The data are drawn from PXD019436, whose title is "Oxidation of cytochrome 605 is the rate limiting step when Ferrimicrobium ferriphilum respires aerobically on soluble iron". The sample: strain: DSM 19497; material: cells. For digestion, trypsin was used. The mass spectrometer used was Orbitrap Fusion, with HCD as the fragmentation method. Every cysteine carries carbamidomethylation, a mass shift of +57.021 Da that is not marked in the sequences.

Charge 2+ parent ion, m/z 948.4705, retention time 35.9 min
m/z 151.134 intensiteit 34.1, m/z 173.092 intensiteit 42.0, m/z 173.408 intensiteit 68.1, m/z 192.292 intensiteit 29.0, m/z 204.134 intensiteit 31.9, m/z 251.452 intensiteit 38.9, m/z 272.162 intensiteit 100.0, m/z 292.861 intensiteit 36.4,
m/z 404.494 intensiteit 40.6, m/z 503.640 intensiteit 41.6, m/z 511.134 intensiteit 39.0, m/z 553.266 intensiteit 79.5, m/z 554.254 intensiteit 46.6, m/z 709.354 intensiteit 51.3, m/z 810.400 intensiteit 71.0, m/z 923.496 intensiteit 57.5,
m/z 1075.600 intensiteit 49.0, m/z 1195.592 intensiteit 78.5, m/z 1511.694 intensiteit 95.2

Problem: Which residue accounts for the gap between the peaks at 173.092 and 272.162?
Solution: A difference of 99.070 is observed; it matches valine (V), residue mass 99.068.

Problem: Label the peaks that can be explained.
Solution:
| m/z | ion |
|---|---|
| 173.092 | b2 |
| 204.134 | y2 |
| 272.162 | b3 |
| 553.266 | y5 |
| 709.354 | y7 |
| 810.400 | y8 |
| 923.496 | y9 |
| 1195.592 | y12 |
| 1511.694 | y15 |

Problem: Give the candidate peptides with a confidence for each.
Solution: TAVIDNSSGQITGVFSN[Deamidated]GK (0.95)

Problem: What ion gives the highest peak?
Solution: The signal at m/z 272.162 is annotated b3: the first 3 residues (TAV), charge 1+.

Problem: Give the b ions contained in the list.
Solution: b2 and b3.

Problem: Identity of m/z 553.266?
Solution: It is y5 at m/z 553.266: the last 5 residues (FSNGK), charge 1+.

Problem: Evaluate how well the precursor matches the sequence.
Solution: The computed m/z is 948.4709; the error is therefore -0.4 ppm.